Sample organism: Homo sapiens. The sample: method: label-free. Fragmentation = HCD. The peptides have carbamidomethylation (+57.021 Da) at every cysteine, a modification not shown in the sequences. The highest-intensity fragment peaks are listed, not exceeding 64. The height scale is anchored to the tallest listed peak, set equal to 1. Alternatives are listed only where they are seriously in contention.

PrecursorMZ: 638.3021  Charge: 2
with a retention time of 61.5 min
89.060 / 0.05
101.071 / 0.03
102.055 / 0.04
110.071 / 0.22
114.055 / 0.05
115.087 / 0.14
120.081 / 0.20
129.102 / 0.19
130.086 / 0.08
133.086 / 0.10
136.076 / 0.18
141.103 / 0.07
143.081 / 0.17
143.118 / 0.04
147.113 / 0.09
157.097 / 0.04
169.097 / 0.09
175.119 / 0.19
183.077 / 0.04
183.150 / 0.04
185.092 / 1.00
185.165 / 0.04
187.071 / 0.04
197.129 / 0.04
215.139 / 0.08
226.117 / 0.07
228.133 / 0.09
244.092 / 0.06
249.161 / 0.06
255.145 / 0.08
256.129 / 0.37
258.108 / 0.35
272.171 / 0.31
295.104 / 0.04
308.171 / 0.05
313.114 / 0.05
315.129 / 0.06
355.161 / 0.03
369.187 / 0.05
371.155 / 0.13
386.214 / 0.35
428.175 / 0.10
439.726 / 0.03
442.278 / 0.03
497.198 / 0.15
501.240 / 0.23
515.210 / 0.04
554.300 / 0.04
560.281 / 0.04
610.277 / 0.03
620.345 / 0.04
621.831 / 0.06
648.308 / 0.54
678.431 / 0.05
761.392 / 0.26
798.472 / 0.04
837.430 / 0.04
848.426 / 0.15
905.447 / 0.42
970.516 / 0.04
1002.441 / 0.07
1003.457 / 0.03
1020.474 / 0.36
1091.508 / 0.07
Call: (+42.01)-AAADGSLFDNPR
Probability correct: 99%
Competing matches: none
Backbone bonds with an ion: 11 of 11
Protein's organism: Homo sapiens
Residues the ladder does not order: none
Annotated peaks: 185.09 (b2), 648.31 (y5), 905.45 (y8), 256.13 (b3), 1020.47 (y9), 258.11 (internal-AAD), 386.21 (y3), 272.17 (y2), 761.39 (y6), 501.24 (y4), 120.08 (immonium F), 175.12 (y1), 143.08 (internal-AA), 497.20 (b6-H2O), 848.43 (y7), 115.09 (internal-AA-CO), 371.16 (b4), 428.18 (b5), 228.13 (a3), 255.15 (y2-NH3), 1091.51 (y10), 315.13 (internal-AADG), 244.09 (internal-ADG), 114.06 (b1), 369.19 (y3-NH3), 515.21 (b6), 187.07 (internal-AD), 157.10 (a2), 610.28 (b7-H2O)